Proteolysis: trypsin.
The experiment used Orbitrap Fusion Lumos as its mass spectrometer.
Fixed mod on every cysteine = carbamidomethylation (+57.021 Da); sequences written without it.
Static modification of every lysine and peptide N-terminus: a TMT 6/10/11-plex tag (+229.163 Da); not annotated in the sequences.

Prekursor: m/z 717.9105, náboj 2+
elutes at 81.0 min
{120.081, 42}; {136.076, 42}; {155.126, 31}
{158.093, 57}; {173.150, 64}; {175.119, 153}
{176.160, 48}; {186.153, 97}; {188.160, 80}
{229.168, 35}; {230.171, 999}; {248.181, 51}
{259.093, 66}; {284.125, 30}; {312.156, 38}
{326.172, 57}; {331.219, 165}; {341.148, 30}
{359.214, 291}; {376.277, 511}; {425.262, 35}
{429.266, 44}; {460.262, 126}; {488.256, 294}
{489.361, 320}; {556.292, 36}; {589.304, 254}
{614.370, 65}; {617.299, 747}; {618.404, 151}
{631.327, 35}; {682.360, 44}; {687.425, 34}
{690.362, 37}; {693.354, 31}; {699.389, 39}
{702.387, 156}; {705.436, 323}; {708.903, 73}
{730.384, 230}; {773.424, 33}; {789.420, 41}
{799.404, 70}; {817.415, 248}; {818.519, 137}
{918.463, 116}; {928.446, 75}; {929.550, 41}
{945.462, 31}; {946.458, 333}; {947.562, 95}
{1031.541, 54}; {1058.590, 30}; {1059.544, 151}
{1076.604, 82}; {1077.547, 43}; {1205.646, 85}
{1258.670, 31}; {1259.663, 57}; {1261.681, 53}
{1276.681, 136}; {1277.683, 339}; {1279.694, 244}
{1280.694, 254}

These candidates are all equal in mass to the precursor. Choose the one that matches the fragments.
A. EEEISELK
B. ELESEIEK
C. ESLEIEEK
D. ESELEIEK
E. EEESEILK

Option: A; peptide: EEEISELK.

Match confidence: near certain
Peak labels: 230.171 [tag ion], 617.299 [b3], 376.277 [y1], 946.458 [b6], 705.436 [y4], 489.361 [y2], 488.256 [b2], 359.214 [b1], 589.304 [a3], 817.415 [b5], 730.384 [b4], 331.219 [a1], 702.387 [a4], 1059.544 [b7], 618.404 [y3], 818.519 [y5], 460.262 [a2], 918.463 [a6], 947.562 [y6], 1076.604 [y7], 928.446 [b6-H2O], 708.903 [p-H2O²⁺], 799.404 [b5-H2O], 259.093 [int(EE)], 1031.541 [a7], 789.420 [a5], 929.550 [y6-H2O], 687.425 [y4-H2O], 1058.590 [y7-H2O]